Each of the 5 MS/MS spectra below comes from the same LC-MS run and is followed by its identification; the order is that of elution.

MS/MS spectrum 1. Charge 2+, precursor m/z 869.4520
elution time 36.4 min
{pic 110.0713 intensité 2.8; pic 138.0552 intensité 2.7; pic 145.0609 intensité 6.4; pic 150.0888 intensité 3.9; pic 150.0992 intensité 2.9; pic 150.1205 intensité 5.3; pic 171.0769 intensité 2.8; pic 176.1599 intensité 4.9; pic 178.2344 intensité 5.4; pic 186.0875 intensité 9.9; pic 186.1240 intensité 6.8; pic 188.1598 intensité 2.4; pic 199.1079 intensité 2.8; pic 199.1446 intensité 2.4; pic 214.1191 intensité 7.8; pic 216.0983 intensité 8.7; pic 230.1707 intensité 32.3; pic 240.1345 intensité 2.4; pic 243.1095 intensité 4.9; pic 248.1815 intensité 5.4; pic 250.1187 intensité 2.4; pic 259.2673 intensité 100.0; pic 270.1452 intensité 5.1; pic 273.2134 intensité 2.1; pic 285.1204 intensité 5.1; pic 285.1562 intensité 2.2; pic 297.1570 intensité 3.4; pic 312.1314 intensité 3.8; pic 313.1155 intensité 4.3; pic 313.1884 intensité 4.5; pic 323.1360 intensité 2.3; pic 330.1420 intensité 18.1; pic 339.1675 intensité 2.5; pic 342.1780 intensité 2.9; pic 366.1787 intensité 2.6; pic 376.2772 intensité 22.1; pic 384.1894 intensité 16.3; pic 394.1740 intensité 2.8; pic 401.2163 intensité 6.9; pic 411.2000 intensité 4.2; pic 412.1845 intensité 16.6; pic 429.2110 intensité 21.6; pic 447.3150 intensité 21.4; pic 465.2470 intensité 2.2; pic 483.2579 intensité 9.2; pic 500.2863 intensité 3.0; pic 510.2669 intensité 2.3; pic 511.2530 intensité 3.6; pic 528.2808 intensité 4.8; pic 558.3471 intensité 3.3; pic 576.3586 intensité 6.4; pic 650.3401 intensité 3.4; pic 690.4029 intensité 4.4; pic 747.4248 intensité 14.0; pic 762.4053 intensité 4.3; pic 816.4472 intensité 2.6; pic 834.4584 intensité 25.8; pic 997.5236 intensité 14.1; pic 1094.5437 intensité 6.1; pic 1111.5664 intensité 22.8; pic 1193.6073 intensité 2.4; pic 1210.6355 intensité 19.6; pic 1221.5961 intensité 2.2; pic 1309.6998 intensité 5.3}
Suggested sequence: SGANVVVNYSGNEAK(tmt)
Probability correct: 99%
Mods: a TMT 6/10/11-plex tag on K15
Molecular formula: C71[13C]4H121N20[15N]O26
Protein's organism: Bacillus subtilis
Labelled peaks: b2 = 145.0609, int(AN) = 186.0875, int(NV-CO) = 186.1240, int(VV) = 199.1446, int(NV) = 214.1191, b3 = 216.0983, tag ion = 230.1707, int(GAN) = 243.1095, int(ANV) = 285.1562, b4-H2O = 312.1314, b4-NH3 = 313.1155, int(NVV) = 313.1884, b4 = 330.1420, int(GANV) = 342.1780, y1 = 376.2772, a5 = 401.2163, b5-H2O = 411.2000, b5-NH3 = 412.1845, b5 = 429.2110, y2 = 447.3150, a6 = 500.2863, b6-H2O = 510.2669, b6-NH3 = 511.2530, b6 = 528.2808, y3-H2O = 558.3471, y3 = 576.3586, y4 = 690.4029, y5 = 747.4248, y6-H2O = 816.4472, y6 = 834.4584, y7 = 997.5236, y8-NH3 = 1094.5437, y8 = 1111.5664, y9-NH3 = 1193.6073, y9 = 1210.6355, y10 = 1309.6998

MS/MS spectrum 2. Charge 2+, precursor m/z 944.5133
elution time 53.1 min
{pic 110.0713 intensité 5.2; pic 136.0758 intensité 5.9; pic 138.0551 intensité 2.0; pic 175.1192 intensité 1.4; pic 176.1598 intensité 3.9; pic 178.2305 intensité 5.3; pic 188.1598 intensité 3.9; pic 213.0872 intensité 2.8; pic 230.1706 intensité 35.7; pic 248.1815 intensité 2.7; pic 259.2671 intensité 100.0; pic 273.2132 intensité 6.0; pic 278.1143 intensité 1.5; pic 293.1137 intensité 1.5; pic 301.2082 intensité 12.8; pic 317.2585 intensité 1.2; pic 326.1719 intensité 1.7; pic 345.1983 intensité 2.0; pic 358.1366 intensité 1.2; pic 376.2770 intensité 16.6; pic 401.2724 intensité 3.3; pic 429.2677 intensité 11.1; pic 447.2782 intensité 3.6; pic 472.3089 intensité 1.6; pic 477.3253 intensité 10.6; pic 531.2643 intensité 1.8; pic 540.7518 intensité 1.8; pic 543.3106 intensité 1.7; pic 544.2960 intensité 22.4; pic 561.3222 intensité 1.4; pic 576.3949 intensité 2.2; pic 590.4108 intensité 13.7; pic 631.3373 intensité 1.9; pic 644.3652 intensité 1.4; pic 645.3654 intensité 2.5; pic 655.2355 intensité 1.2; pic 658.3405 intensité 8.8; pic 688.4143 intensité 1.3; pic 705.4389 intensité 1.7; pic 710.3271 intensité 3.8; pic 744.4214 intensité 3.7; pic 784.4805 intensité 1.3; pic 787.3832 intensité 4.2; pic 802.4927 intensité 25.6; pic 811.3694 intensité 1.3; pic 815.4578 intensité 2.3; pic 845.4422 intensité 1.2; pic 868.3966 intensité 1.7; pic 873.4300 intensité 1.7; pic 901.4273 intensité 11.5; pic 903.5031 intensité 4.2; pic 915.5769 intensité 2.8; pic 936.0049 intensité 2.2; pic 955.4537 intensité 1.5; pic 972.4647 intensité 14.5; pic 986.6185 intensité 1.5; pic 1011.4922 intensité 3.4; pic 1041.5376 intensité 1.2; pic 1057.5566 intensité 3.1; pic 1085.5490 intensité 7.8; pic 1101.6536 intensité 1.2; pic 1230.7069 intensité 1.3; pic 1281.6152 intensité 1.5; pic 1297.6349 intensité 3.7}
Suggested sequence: (tmt)-AQN(deam)NENALPDITK(tmt) selected as M+1
Probability correct: 90%
Mods: a TMT 6/10/11-plex tag on the N-terminus, deamidation on N3 and a TMT 6/10/11-plex tag on K13
Molecular formula: C75[13C]8H137N19[15N]2O28
Protein's organism: Bacillus subtilis
Labelled peaks: int(PD) = 213.0872, tag ion = 230.1706, a1 = 273.2132, b1 = 301.2082, int(LPD) = 326.1719, int(QN(deam)N) = 358.1366, y1 = 376.2770, a2 = 401.2724, b2 = 429.2677, y2 = 477.3253, b3 = 544.2960, y3 = 590.4108, b4 = 658.3405, y4-NH3 = 688.4143, y4 = 705.4389, y5-H2O = 784.4805, b5 = 787.3832, y5 = 802.4927, a6 = 873.4300, b6 = 901.4273, y6 = 915.5769, b7 = 972.4647, y7 = 986.6185, a8 = 1057.5566, b8 = 1085.5490, b10 = 1297.6349

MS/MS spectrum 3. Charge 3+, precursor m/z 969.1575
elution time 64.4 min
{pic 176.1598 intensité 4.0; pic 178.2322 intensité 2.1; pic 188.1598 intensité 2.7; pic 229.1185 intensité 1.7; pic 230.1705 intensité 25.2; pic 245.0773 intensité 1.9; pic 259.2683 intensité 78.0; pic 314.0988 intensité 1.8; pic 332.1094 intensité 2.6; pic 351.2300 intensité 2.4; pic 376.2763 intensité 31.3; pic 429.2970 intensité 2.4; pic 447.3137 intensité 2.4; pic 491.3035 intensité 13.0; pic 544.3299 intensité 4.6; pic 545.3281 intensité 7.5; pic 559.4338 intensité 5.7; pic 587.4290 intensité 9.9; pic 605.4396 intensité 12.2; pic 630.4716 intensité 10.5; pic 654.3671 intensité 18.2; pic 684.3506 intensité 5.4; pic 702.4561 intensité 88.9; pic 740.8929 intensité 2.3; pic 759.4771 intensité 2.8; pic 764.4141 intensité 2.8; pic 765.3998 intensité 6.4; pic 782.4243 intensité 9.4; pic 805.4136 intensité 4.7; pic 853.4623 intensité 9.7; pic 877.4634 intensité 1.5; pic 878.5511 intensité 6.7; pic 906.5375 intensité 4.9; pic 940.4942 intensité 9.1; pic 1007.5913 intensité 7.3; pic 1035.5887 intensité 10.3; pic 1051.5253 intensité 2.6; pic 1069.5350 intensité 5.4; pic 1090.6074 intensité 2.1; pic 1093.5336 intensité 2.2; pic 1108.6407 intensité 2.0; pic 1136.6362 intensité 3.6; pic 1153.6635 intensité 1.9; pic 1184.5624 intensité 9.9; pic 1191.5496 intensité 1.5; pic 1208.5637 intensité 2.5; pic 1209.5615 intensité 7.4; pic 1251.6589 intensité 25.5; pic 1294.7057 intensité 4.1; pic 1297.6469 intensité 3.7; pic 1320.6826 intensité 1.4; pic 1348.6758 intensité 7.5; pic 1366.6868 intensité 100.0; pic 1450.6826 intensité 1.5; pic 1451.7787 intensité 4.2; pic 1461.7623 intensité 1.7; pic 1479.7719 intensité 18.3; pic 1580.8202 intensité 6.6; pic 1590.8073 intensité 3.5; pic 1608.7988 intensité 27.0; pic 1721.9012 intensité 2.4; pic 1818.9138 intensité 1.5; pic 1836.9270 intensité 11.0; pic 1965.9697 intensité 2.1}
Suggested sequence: (tmt)-K(tmt)N(deam)GFETDDLEIDESAQYDK(tmt)
Probability correct: 99%
Mods: a TMT 6/10/11-plex tag on the N-terminus, a TMT 6/10/11-plex tag on K1, deamidation on N2 and a TMT 6/10/11-plex tag on K19
Molecular formula: C118[13C]12H200N25[15N]3O46
Protein's organism: Bacillus subtilis
Labelled peaks: int(DL) = 229.1185, tag ion = 230.1705, int(DE) = 245.0773, int(TDD-H2O) = 314.0988, int(TDD) = 332.1094, y1 = 376.2763, y2 = 491.3035, a1 = 559.4338, b1 = 587.4290, y3 = 654.3671, b2 = 702.4561, b3 = 759.4771, y4-H2O = 764.4141, y4-NH3 = 765.3998, y4 = 782.4243, y5 = 853.4623, a4 = 878.5511, b4 = 906.5375, y6 = 940.4942, a5 = 1007.5913, b5 = 1035.5887, y7-H2O = 1051.5253, y7 = 1069.5350, a6 = 1108.6407, b6 = 1136.6362, y8 = 1184.5624, b7 = 1251.6589, y9 = 1297.6469, b8-H2O = 1348.6758, b8 = 1366.6868, a9 = 1451.7787, b9-H2O = 1461.7623, b9 = 1479.7719, b10-H2O = 1590.8073, b11 = 1721.9012, b12-H2O = 1818.9138, b12 = 1836.9270, b13 = 1965.9697

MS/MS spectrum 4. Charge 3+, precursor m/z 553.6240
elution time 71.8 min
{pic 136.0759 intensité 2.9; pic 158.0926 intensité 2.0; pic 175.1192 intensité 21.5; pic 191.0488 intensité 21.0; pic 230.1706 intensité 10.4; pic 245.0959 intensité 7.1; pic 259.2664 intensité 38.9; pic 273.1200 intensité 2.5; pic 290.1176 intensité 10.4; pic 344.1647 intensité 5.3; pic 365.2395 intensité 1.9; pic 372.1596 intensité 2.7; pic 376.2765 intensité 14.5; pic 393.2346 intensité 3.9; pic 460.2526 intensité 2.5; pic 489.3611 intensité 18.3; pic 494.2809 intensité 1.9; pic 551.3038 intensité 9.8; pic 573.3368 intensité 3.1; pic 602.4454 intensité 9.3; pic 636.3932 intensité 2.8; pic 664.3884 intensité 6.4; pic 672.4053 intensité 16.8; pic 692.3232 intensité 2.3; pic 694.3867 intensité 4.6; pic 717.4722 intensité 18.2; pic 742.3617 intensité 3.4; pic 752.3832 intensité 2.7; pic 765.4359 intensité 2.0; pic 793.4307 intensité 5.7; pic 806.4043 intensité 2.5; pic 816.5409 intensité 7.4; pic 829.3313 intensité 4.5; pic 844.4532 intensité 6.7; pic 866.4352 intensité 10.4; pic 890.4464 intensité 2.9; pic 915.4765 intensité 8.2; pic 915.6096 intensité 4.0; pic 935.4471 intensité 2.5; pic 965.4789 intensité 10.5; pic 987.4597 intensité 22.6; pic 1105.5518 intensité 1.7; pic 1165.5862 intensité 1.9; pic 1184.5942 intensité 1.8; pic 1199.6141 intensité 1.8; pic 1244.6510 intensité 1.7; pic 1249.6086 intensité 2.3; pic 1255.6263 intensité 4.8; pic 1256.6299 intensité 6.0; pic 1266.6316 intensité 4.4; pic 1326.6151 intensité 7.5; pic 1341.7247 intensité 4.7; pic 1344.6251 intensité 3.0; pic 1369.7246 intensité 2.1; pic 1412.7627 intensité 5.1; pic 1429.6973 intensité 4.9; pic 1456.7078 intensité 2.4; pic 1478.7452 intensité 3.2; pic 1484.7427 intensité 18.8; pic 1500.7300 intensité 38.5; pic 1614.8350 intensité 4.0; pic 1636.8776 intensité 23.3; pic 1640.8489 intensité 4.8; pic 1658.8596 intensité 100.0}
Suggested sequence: (tmt)-YTGLEGDVLGIDR with a sodium ion in place of a proton (+21.982 Da); the site is not settled
Probability correct: 90%
Protein's organism: Bacillus subtilis
Labelled peaks: imm(Y) = 136.0759, y1-NH3 = 158.0926, y1 = 175.1192, tag ion = 230.1706, y2-NH3 = 273.1200, a1 = 365.2395, b1 = 393.2346, y4 = 460.2526, b2 = 494.2809, b3 = 551.3038, y5 = 573.3368, a4 = 636.3932, b4 = 664.3884, y6 = 672.4053, a5 = 765.4359, b5 = 793.4307, y8 = 866.4352, b7 = 987.4597, y11 = 1165.5862, b9 = 1199.6141, y12-NH3 = 1249.6086, b10 = 1256.6299, y12 = 1266.6316, a11 = 1341.7247, b11 = 1369.7246, b12 = 1484.7427, precursor = 1658.8596

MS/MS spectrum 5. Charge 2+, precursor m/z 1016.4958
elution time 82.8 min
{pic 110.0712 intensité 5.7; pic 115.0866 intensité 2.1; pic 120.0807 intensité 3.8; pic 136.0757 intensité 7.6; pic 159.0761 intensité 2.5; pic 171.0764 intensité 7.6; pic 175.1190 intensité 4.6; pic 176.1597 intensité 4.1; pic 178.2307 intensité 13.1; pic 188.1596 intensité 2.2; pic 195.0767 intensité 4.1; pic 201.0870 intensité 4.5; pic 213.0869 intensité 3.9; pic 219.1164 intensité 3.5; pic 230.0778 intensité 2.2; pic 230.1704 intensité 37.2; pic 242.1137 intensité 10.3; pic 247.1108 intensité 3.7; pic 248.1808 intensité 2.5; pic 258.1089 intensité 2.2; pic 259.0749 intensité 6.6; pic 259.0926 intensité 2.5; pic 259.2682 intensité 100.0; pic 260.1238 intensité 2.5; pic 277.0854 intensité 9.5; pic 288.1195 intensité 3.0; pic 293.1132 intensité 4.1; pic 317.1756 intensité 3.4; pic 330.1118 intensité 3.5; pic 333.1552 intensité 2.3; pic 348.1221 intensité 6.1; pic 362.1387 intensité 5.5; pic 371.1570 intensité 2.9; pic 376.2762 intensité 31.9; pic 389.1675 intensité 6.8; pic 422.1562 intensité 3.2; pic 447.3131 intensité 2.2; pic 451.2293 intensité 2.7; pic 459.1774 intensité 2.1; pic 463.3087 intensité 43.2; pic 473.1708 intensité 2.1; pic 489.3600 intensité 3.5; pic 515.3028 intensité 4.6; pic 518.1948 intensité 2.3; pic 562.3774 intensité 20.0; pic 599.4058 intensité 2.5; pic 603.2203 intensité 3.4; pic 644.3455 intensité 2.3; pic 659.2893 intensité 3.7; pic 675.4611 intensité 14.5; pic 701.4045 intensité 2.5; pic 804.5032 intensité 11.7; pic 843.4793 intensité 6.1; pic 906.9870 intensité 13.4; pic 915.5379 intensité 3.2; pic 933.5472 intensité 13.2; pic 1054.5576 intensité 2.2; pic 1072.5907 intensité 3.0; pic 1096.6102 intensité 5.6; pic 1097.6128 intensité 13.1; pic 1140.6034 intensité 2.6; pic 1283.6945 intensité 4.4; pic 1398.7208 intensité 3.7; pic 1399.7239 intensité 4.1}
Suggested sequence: TSAEM(ox)VDWYEELVSK(tmt)
Probability correct: 98%
Mods: oxidation on M5 and a TMT 6/10/11-plex tag on K15
Molecular formula: C87[13C]4H139N18[15N]O31S
Protein's organism: Bacillus subtilis
Labelled peaks: imm(Y) = 136.0757, b2-H2O = 171.0764, tag ion = 230.1704, b3-H2O = 242.1137, b3 = 260.1238, int(SAE) = 288.1195, int(AEM(ox)-H2O) = 330.1118, int(AEM(ox)) = 348.1221, int(M(ox)VD) = 362.1387, b4-H2O = 371.1570, y1 = 376.2762, b4 = 389.1675, int(YEE) = 422.1562, y2 = 463.3087, b5-H2O = 518.1948, y3 = 562.3774, y4 = 675.4611, y5 = 804.5032, y6-H2O = 915.5379, y6 = 933.5472, y7 = 1096.6102

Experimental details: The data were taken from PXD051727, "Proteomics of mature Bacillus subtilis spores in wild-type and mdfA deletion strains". Organism of origin: Bacillus subtilis PY79. Conditions of this sample: strain: PY79; material: mature spores; extract: high pH reversed-phase peptide fraction; fraction: 2. For digestion, trypsin was used. Instrument used: Orbitrap Fusion.